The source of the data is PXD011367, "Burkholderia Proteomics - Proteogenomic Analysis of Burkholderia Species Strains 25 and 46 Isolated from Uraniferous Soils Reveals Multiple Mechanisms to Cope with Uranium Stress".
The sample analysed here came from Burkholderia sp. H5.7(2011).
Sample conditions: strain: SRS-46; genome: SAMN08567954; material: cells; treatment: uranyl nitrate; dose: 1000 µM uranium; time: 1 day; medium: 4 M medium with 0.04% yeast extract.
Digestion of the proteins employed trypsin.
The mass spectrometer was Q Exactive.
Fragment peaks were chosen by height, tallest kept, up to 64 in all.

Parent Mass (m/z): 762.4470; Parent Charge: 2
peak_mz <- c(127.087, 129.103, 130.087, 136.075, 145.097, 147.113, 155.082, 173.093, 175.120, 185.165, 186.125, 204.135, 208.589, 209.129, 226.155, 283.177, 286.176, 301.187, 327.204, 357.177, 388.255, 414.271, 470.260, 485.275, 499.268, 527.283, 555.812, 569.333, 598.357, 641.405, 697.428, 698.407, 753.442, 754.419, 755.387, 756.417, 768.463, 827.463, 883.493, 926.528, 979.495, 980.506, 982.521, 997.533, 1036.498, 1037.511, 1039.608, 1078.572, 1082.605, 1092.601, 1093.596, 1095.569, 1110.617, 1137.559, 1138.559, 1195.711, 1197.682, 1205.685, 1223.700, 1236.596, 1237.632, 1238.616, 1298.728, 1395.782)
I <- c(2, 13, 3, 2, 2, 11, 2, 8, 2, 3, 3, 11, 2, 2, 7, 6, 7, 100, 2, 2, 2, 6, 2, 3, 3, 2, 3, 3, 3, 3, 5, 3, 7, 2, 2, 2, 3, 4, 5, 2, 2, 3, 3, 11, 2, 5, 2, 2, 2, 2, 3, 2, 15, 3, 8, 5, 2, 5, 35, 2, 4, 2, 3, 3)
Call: KPTGTLVADNLLPGK
Reliability: confident
Modified residues: none; Error: +5.0 ppm; Matched intensity: 80%; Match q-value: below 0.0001; Neutral mass: 1522.879 Da
Peaks accounted for:
  147.11 y(1)
  204.14 y(2)
  301.19 y(3)
  414.27 y(4)
  641.41 y(6)
  827.46 y(8)
  926.53 y(9)
  1039.61 y(10)
  1197.68 y(12)
  1298.73 y(13)
  1395.78 y(14)
  226.16 b(2)
  327.20 b(3)
  485.28 b(5)
  598.36 b(6)
  697.43 b(7)
  768.46 b(8)
  883.49 b(9)
  997.53 b(10)
  499.27 b(10)^2
  1110.62 b(11)
  555.81 b(11)^2
  1223.70 b(12)
  129.10 y(1)-18
  130.09 y(1)-17
  186.13 y(2)-18
  283.18 y(3)-18
  209.13 b(2)-17
  980.51 b(10)-17
  1092.60 b(11)-18
  1093.60 b(11)-17
  1205.69 b(12)-18
  1195.71 a(12)
  753.44 prec-18^2
  127.09 int(PG-28)
  155.08 int(PG)
  357.18 int(PTGT)
  470.26 int(PTGTL)
  569.33 int(PTGTLV)